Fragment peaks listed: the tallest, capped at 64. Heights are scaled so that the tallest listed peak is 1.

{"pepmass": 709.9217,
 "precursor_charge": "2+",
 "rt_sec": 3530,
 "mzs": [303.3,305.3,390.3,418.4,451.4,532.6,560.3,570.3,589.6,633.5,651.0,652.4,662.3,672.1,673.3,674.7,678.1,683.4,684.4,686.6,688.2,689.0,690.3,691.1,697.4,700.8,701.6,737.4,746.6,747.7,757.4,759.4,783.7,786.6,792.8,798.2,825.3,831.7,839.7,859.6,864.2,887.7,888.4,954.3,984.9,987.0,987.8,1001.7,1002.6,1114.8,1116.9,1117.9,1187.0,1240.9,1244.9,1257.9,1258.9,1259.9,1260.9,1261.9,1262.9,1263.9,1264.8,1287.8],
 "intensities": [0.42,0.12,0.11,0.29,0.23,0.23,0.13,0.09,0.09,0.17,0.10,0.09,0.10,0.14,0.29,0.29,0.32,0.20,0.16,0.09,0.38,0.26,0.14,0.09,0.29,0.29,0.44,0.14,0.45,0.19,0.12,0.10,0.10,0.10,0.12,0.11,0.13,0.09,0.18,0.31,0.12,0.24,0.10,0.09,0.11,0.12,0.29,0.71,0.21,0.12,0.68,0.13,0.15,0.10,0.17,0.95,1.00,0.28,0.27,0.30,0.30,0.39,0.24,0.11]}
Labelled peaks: 303.3 (y2 +QR), 560.3 (y4 +QE), 673.3 (y5 +L), 786.6 (y6 +I), 887.7 (y7 +T), 1001.7 (y8 +N), 418.4 (b1 +(tmtpro)-L), 532.6 (b2 +N), 633.5 (b3 +T), 746.6 (b4 +I), 859.6 (b5 +L), 987.8 (b6 +Q), 1116.9 (b7 +E), 1244.9 (b8 +Q), 390.3 (a1), 747.7 (b4 isotope), 1002.6 (y8 isotope), 1117.9 (b7 isotope)
Candidate: (tmtpro)-LNTILQEQR
Confidence: very high, 99%
Other contenders: none in contention
Mods: a TMTpro tag on the N-terminus
Theoretical neutral mass: 1417.8214 Da
Matched intensity: 34%
Cleavages seen: 8 of 8
Protein match: E3 ubiquitin-protein ligase TRIM13 (TRIM13, O60858)
Taxon: Homo sapiens
Residues the ladder does not order: none

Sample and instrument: Sample source (organism): Homo sapiens. Recorded for this sample: strain: Ramos; material: cells. Protease for the digest: trypsin. Acquired with CID fragmentation. Fragments were measured at unit resolution, so match them within 0.5 m/z.